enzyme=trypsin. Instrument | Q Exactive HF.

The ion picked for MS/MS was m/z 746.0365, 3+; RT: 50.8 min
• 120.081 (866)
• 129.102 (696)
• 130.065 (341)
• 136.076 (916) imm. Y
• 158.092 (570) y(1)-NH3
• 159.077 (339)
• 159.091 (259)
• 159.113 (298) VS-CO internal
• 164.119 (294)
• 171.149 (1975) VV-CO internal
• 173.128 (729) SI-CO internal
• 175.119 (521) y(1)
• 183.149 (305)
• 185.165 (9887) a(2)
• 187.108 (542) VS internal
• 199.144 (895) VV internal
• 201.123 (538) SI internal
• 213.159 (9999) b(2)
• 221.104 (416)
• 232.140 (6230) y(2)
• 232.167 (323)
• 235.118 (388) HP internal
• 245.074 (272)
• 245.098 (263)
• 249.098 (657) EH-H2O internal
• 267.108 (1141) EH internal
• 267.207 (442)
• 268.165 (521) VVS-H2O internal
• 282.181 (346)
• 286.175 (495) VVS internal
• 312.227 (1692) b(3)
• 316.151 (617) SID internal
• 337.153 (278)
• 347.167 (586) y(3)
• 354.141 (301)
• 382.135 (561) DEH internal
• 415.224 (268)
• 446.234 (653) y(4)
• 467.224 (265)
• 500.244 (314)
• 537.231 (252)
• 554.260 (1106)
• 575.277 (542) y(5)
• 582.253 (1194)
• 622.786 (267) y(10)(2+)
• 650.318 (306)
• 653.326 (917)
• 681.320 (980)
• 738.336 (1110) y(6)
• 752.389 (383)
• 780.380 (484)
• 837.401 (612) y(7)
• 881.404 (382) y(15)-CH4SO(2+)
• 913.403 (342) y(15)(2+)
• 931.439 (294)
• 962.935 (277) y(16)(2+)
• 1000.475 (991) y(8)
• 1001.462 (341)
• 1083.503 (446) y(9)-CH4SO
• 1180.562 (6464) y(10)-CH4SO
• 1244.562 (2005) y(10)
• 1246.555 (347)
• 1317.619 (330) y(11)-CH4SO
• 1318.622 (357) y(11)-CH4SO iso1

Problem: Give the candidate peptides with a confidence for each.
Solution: VLVVSIDEHPM[+15.9949]YVYEVDGR
Est. probability: 99%

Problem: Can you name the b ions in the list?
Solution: b2 and b3.

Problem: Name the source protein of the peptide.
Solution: Laccase abr2 (abr2, E9RBR0, Aspergillus fumigatus), residues 293 to 311; number of other genes with the same peptide: 6.